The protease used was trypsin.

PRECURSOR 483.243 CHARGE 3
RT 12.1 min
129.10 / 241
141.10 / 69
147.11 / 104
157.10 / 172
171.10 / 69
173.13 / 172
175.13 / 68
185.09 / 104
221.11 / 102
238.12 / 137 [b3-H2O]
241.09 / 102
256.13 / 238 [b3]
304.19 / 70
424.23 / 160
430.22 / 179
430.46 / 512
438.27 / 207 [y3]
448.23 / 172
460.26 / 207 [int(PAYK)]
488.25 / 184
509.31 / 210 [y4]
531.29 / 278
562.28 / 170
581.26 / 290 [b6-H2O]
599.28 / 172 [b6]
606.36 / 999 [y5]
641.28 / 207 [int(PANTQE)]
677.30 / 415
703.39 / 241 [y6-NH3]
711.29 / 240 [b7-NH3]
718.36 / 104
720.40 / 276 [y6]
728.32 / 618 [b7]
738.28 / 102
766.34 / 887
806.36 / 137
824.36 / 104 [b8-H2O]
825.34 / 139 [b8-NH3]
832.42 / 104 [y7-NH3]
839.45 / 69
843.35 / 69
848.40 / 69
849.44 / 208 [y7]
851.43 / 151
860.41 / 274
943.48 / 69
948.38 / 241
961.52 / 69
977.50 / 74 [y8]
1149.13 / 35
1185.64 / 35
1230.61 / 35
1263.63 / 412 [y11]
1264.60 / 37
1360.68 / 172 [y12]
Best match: SPANTQENPAYKK [secure, 99%]
Mods: none; Chemical formula: C62H98N18O22; Monoisotopic mass: 1446.7103 Da; Share of listed intensity explained: 48%; Order not shown by the fragments: N4-T5, Y11-K13